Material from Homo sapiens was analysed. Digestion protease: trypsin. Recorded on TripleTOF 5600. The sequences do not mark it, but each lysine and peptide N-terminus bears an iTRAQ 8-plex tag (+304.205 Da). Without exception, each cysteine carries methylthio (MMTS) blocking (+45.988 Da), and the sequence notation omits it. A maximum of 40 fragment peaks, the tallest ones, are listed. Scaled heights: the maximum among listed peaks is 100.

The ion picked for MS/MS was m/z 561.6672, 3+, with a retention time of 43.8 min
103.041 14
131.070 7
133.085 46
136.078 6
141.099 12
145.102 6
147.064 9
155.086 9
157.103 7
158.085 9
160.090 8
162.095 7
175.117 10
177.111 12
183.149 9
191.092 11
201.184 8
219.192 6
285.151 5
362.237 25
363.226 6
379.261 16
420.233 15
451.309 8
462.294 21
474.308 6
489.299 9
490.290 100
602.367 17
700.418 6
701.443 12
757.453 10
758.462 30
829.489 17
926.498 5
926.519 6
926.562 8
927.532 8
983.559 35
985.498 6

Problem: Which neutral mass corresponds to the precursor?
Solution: It is 1681.980 Da, since (m/z − 1.00728) × 3 gives that value.

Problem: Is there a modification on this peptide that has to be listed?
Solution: The answer is no.

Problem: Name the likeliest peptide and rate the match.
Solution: GQPLGPAGVQVSLR - secure, 99%

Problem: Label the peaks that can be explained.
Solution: [(490.290, "b2"), (983.559, "y10"), (758.462, "y7"), (362.237, "b1"), (462.294, "a2"), (829.489, "y8"), (602.367, "y5"), (701.443, "y6"), (757.453, "b5"), (175.117, "y1"), (474.308, "y4"), (700.418, "b4")]

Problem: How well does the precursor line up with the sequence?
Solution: The calculated value is m/z 561.6667, and the resulting error is +0.9 ppm.